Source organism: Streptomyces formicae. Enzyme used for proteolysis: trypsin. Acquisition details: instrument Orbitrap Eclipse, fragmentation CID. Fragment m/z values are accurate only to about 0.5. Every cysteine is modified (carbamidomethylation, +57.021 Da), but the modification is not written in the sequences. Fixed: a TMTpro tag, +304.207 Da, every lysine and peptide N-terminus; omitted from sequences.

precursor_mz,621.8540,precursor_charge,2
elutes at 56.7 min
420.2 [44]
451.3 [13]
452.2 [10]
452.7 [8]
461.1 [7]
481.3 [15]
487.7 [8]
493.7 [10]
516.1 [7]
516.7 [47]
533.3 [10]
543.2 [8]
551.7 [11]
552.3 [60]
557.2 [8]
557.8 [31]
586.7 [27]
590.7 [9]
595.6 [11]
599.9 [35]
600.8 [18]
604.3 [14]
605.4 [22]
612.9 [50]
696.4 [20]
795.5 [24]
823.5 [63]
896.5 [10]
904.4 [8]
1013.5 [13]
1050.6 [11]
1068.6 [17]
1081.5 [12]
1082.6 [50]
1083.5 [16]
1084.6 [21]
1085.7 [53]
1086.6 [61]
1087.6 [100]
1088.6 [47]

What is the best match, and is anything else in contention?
{"DLYVTTAR": "very high, 99%"}

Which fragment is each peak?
{"y7": 823.5, "parent-H2O++": 612.9, "b1": 420.2, "b4": 795.5, "b3": 696.4, "b7": 1068.6, "b7-H2O": 1050.6, "b2": 533.3, "b5": 896.5}

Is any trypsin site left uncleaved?
Zero.

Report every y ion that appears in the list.
y7.